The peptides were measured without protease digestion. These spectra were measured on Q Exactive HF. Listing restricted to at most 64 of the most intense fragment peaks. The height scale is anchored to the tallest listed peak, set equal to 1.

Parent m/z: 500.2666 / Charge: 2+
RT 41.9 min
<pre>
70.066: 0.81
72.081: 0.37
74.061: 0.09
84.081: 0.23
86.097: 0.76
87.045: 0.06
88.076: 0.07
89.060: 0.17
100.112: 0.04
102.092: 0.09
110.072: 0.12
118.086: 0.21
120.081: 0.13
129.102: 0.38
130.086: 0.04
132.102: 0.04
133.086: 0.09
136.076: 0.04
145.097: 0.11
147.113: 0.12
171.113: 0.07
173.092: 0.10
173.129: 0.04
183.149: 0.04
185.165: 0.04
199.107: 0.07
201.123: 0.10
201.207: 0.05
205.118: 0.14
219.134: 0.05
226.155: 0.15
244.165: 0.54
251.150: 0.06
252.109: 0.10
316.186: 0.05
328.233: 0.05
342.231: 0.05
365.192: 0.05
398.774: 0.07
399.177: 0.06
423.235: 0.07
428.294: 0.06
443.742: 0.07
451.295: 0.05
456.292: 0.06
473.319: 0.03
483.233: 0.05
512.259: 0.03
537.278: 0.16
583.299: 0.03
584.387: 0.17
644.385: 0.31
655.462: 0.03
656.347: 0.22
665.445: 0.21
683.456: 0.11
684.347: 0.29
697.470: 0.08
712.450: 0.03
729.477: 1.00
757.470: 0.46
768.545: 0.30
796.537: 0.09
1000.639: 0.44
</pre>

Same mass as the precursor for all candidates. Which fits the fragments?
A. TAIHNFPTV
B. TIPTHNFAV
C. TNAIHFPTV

Which one? A, TAIHNFPTV. A count of matched b and y ions gives 7 for A, 1 for B and 5 for C.

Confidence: very strong, 99%
Labelled peaks: 70.066 -> imm P, 72.081 -> imm V, 74.061 -> a_1, 86.097 -> imm L/I, 110.072 -> imm H, 118.086 -> y_1, 120.081 -> imm F, 145.097 -> a_2, 173.092 -> b_2, 201.123 -> y_2-18, 219.134 -> y_2, 316.186 -> y_3, 365.192 -> IHN internal, 399.177 -> HNF internal, 423.235 -> b_4, 512.259 -> IHNF internal, 537.278 -> b_5, 656.347 -> a_6, 684.347 -> b_6